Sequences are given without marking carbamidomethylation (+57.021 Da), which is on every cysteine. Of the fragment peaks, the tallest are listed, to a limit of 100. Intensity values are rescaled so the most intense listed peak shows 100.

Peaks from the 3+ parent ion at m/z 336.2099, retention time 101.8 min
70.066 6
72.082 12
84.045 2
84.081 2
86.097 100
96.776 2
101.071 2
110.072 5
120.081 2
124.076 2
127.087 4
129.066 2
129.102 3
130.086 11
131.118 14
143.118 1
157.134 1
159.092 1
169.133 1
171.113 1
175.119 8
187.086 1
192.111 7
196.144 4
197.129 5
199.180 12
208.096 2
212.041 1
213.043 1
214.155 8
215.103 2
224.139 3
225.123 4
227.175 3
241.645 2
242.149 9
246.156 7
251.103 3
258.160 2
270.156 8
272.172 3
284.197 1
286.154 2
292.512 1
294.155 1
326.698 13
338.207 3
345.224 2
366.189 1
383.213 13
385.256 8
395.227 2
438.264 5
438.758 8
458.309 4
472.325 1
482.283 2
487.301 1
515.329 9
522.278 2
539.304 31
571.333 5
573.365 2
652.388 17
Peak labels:
175.119 y1
246.156 y2
383.213 y3
192.111 y3++
482.283 y4
241.645 y4++
539.304 y5
270.156 y5++
652.388 y6
326.698 y6++
242.149 b2
366.189 y3-NH3
522.278 y5-NH3
438.758 y8-NH3++
224.139 b2-H2O
225.123 b2-NH3
338.207 b3-NH3
214.155 a2
143.118 int LG-CO
171.113 int LG
199.180 int IL-CO
227.175 int IL
284.197 int ILG
294.155 int GVH
72.082 imm V
84.045 imm Q-NH3
86.097 imm L/I
101.071 imm Q
110.072 imm H
Match: LQILGVHAR
Match confidence: very high
Competing matches: none found
Mods: none
Elemental formula: C45H79N15O11
Monoisotopic mass: 1005.6083 Da
Explained intensity: 71%
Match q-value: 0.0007
Residues the ladder does not order: L1-Q2

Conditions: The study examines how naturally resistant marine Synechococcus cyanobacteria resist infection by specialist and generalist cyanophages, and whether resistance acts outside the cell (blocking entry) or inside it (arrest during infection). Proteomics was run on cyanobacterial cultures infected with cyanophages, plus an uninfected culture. Protease: trypsin. Spectra from Q Exactive, fragmentation method HCD.